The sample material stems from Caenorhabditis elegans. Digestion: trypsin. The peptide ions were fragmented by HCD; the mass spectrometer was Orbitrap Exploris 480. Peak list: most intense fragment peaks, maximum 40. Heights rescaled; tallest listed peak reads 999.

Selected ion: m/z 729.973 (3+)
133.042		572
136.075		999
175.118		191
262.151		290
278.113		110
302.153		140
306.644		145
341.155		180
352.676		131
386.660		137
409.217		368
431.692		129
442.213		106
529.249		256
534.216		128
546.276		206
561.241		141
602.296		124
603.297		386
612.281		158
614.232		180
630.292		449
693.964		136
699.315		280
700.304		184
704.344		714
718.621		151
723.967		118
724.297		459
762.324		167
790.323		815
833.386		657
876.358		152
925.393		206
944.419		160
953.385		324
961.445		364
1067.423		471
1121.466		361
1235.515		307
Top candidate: RGGGGGSTC(+57.02)YNC(+57.02)QETGHFSR
Estimated confidence: almost certain
PTMs: carbamidomethylation on C9 and carbamidomethylation on C12 | Matched intensity: 90% | Cleavages seen: 14 of 19 | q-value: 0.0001 | Taxon: Caenorhabditis elegans | Observed mass: 2186.897 Da
Fragment ions: y1 175.118; y2 262.151; y3 409.217; y4 546.276; y5 603.297; y5^2+ 302.153; y6 704.344; y6^2+ 352.676; y7 833.386; y8 961.445; y9 1121.466; y9^2+ 561.241; y10 1235.515; b6 442.213; b7 529.249; b8 630.292; b9 790.323; b10 953.385; b11 1067.423; b11^2+ 534.216; b12^2+ 614.232; y8-NH3 944.419; b8-H2O 612.281; b8-H2O^2+ 306.644; b9-H2O^2+ 386.660; a8 602.296; a9 762.324; a10 925.393; p-H2O^3+ 723.967; p-NH3^3+ 724.297; YN internal 278.113; immonium C(cam) 133.042; immonium Y 136.075